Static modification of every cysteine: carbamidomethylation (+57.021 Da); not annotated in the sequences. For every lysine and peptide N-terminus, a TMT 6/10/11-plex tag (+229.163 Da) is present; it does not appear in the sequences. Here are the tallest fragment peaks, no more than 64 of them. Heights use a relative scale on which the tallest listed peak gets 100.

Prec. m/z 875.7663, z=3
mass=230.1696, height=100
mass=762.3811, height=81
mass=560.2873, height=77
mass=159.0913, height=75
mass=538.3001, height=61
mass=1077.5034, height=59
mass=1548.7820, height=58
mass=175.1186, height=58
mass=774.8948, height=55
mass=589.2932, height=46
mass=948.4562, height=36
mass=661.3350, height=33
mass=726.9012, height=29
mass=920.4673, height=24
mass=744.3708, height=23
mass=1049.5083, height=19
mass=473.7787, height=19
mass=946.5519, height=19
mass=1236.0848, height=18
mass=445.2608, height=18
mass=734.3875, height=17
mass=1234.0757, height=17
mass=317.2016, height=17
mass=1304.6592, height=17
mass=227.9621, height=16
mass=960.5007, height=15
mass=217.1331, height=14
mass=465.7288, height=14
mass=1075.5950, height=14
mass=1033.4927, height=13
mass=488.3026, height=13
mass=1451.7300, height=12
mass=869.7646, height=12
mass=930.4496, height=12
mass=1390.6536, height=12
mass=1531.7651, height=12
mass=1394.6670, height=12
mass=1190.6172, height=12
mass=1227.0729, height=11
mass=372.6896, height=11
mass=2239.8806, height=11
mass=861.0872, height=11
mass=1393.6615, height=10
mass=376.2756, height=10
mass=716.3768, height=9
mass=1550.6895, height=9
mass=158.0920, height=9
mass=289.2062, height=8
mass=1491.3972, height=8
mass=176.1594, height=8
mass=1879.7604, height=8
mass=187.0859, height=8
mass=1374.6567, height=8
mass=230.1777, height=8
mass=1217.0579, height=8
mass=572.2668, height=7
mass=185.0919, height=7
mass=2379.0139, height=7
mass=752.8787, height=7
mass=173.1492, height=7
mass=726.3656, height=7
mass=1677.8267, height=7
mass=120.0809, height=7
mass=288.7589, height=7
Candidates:
* SQDTTWEPFNDEKPSTER	firm, 99%
Modifications: only the fixed ones; Precursor mass error: +0.4 ppm; Explained intensity: 78%; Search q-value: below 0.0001; Protein match: RE22315p (anon-21Ca, Q8SXU0); Residues: 97-114; Neutral mass: 2624.277 Da; Residues the ladder does not order: P14-E17
Peak labels:
120.0809	imm F
158.0920	y1-NH3+
159.0913	imm W
175.1186	y1+
185.0919	int PS
230.1696	whole tag
289.2062	a1+
317.2016	b1+
445.2608	b2+
473.7787	y6++
538.3001	y7++
560.2873	b3+
572.2668	y5-NH3+
589.2932	y5+
661.3350	b4+
716.3768	int NDEK
726.3656	y10++
734.3875	a5+
744.3708	b5-H2O+
762.3811	b5+
774.8948	y11++
869.7646	precursor-H2O+++
920.4673	a6+
930.4496	b6-H2O+
946.5519	y6+
948.4562	b6+
960.5007	int PFNDEK
1049.5083	a7+
1075.5950	y7+
1077.5034	b7+
1190.6172	y8+
1304.6592	y9+
1451.7300	y10+
1531.7651	y11-NH3+
1548.7820	y11+
1550.6895	b11+
1677.8267	y12+

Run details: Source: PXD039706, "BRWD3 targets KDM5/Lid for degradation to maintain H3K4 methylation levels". Taxon: Drosophila melanogaster. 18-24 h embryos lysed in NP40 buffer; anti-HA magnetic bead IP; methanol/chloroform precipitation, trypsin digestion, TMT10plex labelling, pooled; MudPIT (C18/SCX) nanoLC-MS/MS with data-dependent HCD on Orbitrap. Recorded for this sample: material: embryos; time: 18-24 h after egg laying; extract: anti-HA immunoprecipitation; mixed conditions: BRWD3-HA IP and Oregon-R control IP, 3 replicates each. The enzyme used for digestion was trypsin. Spectra were acquired by HCD fragmentation; the instrument was Orbitrap Fusion.